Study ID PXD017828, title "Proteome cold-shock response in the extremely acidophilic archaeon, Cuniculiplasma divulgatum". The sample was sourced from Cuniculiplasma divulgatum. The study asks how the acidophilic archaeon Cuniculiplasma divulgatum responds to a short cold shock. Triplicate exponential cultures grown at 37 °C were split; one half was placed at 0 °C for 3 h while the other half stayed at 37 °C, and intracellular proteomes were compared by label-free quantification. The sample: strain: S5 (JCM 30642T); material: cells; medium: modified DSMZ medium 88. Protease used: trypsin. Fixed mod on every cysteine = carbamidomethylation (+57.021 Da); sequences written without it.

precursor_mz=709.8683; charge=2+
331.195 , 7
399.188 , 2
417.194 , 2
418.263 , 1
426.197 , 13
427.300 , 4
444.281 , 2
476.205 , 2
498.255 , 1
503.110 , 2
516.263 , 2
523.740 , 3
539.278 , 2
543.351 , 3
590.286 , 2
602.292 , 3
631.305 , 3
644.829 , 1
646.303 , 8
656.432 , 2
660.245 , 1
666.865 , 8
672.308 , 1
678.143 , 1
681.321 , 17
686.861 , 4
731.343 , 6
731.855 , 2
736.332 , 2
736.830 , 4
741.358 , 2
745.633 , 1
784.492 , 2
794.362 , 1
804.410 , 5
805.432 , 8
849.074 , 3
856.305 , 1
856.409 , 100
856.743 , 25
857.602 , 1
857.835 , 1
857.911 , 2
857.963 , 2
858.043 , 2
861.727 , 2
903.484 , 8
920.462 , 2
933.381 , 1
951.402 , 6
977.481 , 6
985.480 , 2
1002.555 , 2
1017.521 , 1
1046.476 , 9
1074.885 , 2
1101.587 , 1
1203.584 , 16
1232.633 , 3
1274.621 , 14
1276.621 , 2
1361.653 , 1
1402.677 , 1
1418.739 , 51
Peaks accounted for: 418.263 [y4], 804.410 [y8], 903.484 [y9 +V], 1002.555 [y10 +V], 1232.633 [y12 +TE], 417.194 [b4], 516.263 [b5 +V], 631.305 [y6-NH3], 399.188 [b4-H2O], 498.255 [b5-H2O], 1418.739 [parent]
Shortlist:
- SVTEVVVGDDTGKI, probability 80%
- none of these, probability 20%
Observed mass: 1417.722 Da